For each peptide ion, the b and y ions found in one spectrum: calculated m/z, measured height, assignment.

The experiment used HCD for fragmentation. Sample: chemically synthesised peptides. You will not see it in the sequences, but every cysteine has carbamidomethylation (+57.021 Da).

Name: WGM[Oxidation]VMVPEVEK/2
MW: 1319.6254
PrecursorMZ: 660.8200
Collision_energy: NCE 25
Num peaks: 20
147.113 80 y1
244.108 100 b2
276.155 90 y2
375.224 70 y3
391.143 509 b3
490.212 240 b4
504.266 20 y4
539.270 270 y9++
567.780 20 y10++
601.319 999 y5
621.252 190 b5
700.388 470 y6
720.321 240 b6
831.428 849 y7
930.496 559 y8
946.416 30 b8
1045.484 30 b9
1077.532 120 y9
1134.553 300 y10
1174.527 20 b10

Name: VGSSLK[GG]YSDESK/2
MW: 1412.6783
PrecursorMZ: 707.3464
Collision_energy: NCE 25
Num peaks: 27
147.113 90 y1
157.097 90 b2
234.145 300 y2
244.129 100 b3
331.161 50 b4
363.187 150 y3
444.245 130 b5
478.214 170 y4
485.727 100 y7++
542.269 140 y8++
565.246 410 y5
585.786 300 y9++
629.302 649 y10++
634.294 20 b11++
657.812 689 y11++
686.383 460 b6
728.310 999 y6
849.446 210 b7
936.479 80 b8
970.448 819 y7
1051.505 90 b9
1083.532 250 y8
1170.564 180 y9
1180.548 200 b10
1257.596 90 y10
1267.580 80 b11
1314.617 80 y11

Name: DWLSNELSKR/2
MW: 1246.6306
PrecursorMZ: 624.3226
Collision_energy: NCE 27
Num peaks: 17
175.119 100 y1
302.114 999 b2
303.214 30 y2
373.711 10 y6++
390.246 100 y3
415.198 170 b3
417.227 120 y7++
473.769 500 y8++
502.230 50 b4
503.330 100 y4
566.809 380 y9++
632.373 90 y5
745.315 40 b6
746.416 200 y6
833.448 939 y7
858.399 10 b7
946.532 460 y8

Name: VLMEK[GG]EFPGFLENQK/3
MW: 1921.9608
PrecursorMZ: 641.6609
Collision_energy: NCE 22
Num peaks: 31
147.113 10 y1
213.160 360 b2
316.174 20 y5++
344.200 30 b3
389.214 40 y3
389.708 30 y6++
466.745 719 y8++
473.243 40 b4
496.250 60 b7++
518.257 100 y4
540.280 110 y9++
544.776 40 b8++
573.287 20 b9++
631.341 140 y5
646.821 50 b10++
703.363 10 b11++
715.381 20 b5
725.870 110 y11++
767.884 20 b12++
778.409 80 y6
790.391 130 y12++
835.431 170 y7
844.423 90 b6
855.911 999 y13++
912.453 130 y14++
932.484 410 y8
991.492 250 b7
1079.552 40 y9
1145.566 20 b9
1208.595 20 y10
1292.634 10 b10

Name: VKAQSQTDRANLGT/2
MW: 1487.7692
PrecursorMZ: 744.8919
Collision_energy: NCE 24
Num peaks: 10
228.171 333 b2
600.310 444 b11++
631.352 111 y6
656.852 999 b12++
685.363 666 b13++
695.358 333 y13++
847.427 111 y8
1062.517 333 y10
1190.576 222 y11
1261.613 555 y12

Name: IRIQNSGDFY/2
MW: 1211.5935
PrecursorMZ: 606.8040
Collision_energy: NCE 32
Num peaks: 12
182.081 320 y1
270.192 50 b2
329.150 130 y2
356.709 20 b6++
383.277 30 b3
442.733 20 b8++
511.335 90 b4
625.378 90 b5
712.410 40 b6
769.432 60 b7
884.458 999 b8
1031.527 140 b9

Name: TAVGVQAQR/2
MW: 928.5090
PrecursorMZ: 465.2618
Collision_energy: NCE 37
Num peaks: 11
173.092 490 b2
175.119 240 y1
272.160 20 b3
303.178 50 y2
329.182 20 b4
374.215 160 y3
502.273 270 y4
601.342 140 y5
658.363 999 y6
757.432 430 y7
828.469 50 y8

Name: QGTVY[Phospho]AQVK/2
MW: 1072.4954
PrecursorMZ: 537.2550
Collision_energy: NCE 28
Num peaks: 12
147.113 200 y1
186.087 70 b2
246.181 120 y2
287.135 40 b3
374.240 40 y3
394.191 200 y6++
444.715 80 y7++
445.277 340 y4
688.307 999 y5
787.375 230 y6
888.423 160 y7
945.444 110 y8

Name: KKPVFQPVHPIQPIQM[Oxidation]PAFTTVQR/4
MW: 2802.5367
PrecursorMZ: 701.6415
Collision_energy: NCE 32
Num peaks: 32
129.102 480 b2++
175.119 210 y1
257.197 240 b2
303.178 40 y2
364.726 40 b6++
402.246 70 y3
460.253 230 y8++
467.278 330 b12+++
499.629 50 b13+++
503.294 150 y4
531.316 120 b9++
533.771 50 y9++
579.843 20 b10++
580.010 40 b15+++
597.800 20 y10++
604.341 380 y5
629.022 100 b16+++
636.385 170 b11++
654.342 40 y11++
700.414 939 b12++
728.445 40 b6
748.940 80 b13++
751.410 689 y6
805.482 430 b14++
822.447 170 y7
823.440 80 y14++
869.512 320 b15++
919.500 999 y8
940.496 20 y16++
943.029 150 b16++
1061.625 60 b9
1066.535 50 y9